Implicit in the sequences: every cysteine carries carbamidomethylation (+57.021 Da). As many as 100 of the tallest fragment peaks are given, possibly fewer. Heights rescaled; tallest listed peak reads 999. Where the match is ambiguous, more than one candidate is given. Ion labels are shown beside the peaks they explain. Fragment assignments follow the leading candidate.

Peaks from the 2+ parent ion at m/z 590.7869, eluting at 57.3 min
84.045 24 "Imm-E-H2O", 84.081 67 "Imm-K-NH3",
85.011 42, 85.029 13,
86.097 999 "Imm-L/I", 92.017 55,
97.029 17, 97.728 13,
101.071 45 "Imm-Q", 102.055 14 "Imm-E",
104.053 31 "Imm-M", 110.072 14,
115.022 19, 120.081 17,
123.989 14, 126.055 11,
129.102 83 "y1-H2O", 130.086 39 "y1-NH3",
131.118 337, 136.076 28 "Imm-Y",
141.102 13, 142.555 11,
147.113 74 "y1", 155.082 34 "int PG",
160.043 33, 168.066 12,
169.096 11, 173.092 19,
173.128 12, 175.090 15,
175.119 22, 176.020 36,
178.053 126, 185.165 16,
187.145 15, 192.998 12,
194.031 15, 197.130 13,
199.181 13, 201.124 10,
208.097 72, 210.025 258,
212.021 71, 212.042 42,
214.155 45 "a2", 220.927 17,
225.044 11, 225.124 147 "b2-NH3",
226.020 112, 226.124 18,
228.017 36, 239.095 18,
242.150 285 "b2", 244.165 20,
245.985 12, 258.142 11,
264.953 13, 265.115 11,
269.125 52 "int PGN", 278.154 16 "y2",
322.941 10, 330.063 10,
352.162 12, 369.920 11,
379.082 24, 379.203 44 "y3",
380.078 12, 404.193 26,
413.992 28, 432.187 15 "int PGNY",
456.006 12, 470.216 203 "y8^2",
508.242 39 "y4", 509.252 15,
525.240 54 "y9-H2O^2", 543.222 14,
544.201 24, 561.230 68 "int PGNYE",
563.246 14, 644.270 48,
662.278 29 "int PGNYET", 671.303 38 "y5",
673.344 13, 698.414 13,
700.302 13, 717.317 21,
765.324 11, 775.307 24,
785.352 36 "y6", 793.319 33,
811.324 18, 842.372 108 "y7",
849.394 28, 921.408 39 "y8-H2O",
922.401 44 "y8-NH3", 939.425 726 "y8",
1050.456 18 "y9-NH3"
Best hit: IQPGNYETMK - 0.99
Mods: none
Theoretical neutral mass: 1179.5594 Da
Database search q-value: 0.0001
Source protein: Ctr9, isoform A (Ctr9, Q7K0X3)
Taxon: Drosophila melanogaster
Order not fixed by the main ion series: I1-Q2

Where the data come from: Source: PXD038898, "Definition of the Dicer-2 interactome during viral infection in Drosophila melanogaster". Sample organism: Drosophila melanogaster. Sample details: material: whole adult flies; extract: anti-GFP immunoprecipitate. Peptides were produced with trypsin as the protease. What were the spectra measured on? Q Exactive.